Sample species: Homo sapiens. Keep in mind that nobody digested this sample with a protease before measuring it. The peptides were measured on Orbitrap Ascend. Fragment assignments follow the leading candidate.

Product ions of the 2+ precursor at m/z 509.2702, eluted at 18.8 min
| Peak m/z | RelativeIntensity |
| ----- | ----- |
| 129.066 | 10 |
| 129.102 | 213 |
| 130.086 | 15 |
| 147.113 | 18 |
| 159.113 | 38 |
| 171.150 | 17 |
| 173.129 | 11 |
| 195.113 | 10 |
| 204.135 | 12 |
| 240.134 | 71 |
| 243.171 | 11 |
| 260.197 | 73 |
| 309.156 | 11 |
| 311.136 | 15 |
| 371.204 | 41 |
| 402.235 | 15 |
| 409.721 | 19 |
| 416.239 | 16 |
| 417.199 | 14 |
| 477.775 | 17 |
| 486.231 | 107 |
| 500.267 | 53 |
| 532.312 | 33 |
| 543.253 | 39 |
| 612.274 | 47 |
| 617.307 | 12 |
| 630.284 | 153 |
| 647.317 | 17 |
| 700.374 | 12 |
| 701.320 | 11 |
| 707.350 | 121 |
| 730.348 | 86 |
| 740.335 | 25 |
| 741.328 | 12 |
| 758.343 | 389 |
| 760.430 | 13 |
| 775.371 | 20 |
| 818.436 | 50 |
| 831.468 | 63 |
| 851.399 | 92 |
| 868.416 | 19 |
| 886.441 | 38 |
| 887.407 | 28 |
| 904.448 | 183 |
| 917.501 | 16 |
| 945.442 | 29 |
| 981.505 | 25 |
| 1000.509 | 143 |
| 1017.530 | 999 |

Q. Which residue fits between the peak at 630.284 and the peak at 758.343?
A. Spacing 128.059 -> glutamine (Q), residue mass 128.059.

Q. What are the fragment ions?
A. 1017.530 is precursor, 758.343 is b7, 630.284 is b6, 486.231 is b4, 730.348 is a7, 260.197 is y2, 500.267 is precursor-H2O²⁺, 612.274 is b6-H2O, 371.204 is b3, 543.253 is b5, 886.441 is b8, 532.312 is y5, 740.335 is b7-H2O, 243.171 is y2-NH3

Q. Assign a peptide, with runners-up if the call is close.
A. RVDDGSQKI
Confidence in the match: 0.99

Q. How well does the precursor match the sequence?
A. Theoretical m/z = 509.2698, thus error = +0.8 ppm.

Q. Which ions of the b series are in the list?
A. b3, b4, b5, b6, b7 and b8.

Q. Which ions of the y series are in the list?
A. y2 and y5.

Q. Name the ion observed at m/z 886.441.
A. At m/z 886.441: b8, corresponding to the first 8 residues (RVDDGSQK), charge 1+.